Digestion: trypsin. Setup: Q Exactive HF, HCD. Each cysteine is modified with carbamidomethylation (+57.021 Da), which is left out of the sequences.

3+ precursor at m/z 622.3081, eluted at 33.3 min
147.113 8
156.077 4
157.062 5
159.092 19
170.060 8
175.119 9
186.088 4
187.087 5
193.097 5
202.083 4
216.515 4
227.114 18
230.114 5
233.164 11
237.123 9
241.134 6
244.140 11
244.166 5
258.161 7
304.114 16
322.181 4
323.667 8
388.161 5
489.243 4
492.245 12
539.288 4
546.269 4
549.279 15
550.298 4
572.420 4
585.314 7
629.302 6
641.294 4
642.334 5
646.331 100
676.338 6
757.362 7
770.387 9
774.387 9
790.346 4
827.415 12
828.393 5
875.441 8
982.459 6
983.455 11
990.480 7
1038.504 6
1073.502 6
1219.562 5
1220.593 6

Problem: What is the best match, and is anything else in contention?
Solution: SRPPFGQGYTQPGPGYR, probability 99%

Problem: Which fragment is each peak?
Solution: 175.119 y1+; 186.088 internal-GQ; 227.114 b2-NH3+; 230.114 internal-TQ; 244.140 b2+; 323.667 y6++; 546.269 b10++; 549.279 y5+; 585.314 b5+; 629.302 y6-NH3+; 642.334 b6+; 646.331 y6+; 757.362 y7-NH3+; 770.387 b7+; 774.387 y7+; 827.415 b8+; 875.441 y8+; 990.480 b9+; 1038.504 y9+; 1073.502 b10-H2O+; 1219.562 b11+

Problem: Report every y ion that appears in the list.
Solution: y1, y5, y6, y7, y8 and y9.